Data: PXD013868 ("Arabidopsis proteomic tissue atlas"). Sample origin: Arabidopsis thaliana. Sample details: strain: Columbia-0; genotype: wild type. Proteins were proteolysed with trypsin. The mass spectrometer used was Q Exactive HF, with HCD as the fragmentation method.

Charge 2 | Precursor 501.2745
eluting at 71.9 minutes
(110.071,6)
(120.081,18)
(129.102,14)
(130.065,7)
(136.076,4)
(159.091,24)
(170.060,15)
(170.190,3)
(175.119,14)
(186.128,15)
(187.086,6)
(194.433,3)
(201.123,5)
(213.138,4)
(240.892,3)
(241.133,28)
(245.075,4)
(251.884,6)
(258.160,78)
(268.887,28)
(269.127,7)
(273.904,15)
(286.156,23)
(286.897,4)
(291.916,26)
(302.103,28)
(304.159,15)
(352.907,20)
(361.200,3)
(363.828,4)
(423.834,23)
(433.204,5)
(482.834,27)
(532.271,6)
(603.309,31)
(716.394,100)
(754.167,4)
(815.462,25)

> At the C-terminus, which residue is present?
Arginine, R.

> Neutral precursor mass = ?
1000.534 Da, calculated as (m/z − 1.00728) × 2.

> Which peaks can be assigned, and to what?
y1 +R	175.119
y2 +E	304.159
y3 +E	433.204
y4 +V	532.271
y5 +A	603.309
y6 +L	716.394
y7 +V	815.462
b2 +WV	286.156
a2	258.160
W immonium	159.091

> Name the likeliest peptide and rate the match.
WVLAVEER
Confidence in the match: 0.99

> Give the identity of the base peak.
The ion y6 gives the peak at m/z 716.394; it corresponds to the last 6 residues (LAVEER), charge 1+.